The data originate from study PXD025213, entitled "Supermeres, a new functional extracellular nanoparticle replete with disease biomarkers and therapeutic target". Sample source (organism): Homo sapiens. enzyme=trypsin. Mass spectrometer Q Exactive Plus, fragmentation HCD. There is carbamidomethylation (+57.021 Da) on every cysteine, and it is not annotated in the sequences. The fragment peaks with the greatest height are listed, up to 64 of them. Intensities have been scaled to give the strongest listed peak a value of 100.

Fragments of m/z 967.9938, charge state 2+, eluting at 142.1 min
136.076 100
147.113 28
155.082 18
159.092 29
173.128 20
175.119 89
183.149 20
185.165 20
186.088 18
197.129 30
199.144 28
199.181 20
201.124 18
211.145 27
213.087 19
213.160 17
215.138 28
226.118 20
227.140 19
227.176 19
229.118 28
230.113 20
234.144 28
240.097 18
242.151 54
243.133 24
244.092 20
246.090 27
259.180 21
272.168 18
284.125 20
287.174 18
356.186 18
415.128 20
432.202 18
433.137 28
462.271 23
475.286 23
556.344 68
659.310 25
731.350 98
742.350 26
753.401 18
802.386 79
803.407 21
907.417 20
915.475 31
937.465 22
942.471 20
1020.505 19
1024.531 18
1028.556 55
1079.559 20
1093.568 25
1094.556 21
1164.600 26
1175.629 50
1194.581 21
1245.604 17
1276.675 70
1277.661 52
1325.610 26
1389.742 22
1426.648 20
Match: [+42.0106]-ETCLITFLLAGIECPR [likely, 80%]
Observed mass: 1933.973 Da
Ion assignments: 731.350 = y6 | 175.119 = y1 | 802.386 = y7 | 1276.675 = y11 | 1028.556 = y9 | 242.151 = internal LAG | 1175.629 = y10 | 915.475 = y8 | 433.137 = b3 | 742.350 = b6-H2O | 659.310 = b5 | 1389.742 = y12 | 415.128 = b3-H2O | 907.417 = b7 | 1020.505 = b8 | 432.202 = y3 | 272.168 = y2